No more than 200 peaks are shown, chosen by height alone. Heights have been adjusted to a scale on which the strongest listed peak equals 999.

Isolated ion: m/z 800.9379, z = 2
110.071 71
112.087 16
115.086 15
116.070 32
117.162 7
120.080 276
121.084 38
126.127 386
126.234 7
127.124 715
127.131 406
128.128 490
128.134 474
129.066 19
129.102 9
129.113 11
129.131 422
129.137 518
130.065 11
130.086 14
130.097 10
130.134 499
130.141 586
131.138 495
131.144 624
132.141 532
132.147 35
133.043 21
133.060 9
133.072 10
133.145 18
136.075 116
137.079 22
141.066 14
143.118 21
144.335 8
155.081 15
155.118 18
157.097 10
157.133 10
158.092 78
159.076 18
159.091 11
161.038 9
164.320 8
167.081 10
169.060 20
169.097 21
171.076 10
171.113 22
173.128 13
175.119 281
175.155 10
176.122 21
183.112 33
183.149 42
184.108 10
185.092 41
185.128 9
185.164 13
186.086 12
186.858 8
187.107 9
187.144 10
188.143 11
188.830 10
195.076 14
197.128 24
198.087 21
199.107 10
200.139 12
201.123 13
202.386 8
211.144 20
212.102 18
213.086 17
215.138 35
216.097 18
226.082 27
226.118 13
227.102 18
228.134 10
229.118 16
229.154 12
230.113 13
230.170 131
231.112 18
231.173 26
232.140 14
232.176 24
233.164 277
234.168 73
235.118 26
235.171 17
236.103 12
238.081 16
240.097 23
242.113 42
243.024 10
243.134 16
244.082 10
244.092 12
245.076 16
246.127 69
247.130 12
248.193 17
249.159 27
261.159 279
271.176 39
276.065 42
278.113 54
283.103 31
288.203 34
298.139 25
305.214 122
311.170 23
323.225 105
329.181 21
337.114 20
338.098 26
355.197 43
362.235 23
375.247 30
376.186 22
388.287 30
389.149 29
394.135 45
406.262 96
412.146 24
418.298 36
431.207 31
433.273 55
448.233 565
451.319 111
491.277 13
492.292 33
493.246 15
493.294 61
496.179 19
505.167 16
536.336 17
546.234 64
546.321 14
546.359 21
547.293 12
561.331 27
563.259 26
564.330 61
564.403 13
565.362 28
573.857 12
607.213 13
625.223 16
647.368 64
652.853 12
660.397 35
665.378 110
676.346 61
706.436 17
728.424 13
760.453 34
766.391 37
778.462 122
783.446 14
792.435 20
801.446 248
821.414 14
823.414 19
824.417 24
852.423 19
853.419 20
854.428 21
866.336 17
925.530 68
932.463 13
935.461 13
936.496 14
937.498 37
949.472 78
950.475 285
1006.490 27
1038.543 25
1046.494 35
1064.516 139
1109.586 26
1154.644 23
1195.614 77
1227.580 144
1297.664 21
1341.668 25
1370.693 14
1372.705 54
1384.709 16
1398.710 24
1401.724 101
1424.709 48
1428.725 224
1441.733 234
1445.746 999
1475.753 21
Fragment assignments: 175.12 [y1 +R]; 288.20 [y2 +I]; 448.23 [y3 +C[+57.0215]]; 563.26 [y4 +D]; 676.35 [y5 +I]; 823.41 [y6 +F]; 936.50 [y7 +L]; 1195.61 [y10 +SAT]; 406.26 [b1 +[+304.2071]-T]; 493.29 [b2 +S]; 564.33 [b3 +A]; 665.38 [b4 +T]; 778.46 [b5 +L]; 925.53 [b6 +F]; 158.09 [y1-NH3]; 271.18 [y2-NH3]; 431.21 [y3-NH3]; 546.23 [y4-NH3]; 546.32 [b3-H2O]; 647.37 [b4-H2O]; 760.45 [b5-H2O]; 536.34 [a3]; 376.19 [internal FID]; 389.15 [internal IDC[+57.0215]]; 112.09 [immonium R-NH3]; 120.08 [immonium F]; 129.11 [immonium R]; 133.04 [immonium C(cam)]; 305.21 [tag ion]; 126.13 [reporter]; 127.12 [reporter]; 127.13 [reporter]; 128.13 [reporter]; 128.13 [reporter]; 129.13 [reporter]; 129.14 [reporter]; 130.13 [reporter]; 130.14 [reporter]; 131.14 [reporter]; 131.14 [reporter]; 132.14 [reporter]; 132.15 [reporter]; 133.15 [reporter]; 121.08 [immonium F 13C]; 176.12 [y1 13C]
Candidate sequences:
* [+304.2071]-TSATLFIDC[+57.0215]IR | 0.99
Modifications: a TMTpro tag on the N-terminus and carbamidomethylation on C9
Chemical formula: C64[13C]7H118N16[15N]2O21S
Matched intensity: 58%
Bonds covered: 10 of 10
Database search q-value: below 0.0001
Protein: Collagen alpha-1(IX) chain (Col9a1, Q05722)
Location: 190-200
Species: Mus musculus

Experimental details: The sample derives from Mus musculus. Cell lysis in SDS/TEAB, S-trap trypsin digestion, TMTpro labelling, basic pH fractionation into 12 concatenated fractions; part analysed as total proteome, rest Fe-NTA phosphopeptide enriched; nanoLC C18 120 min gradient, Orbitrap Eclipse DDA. Sample conditions: material: chondrocytes; extract: total protein (unenriched); fraction: 09. Proteolysis was carried out with trypsin.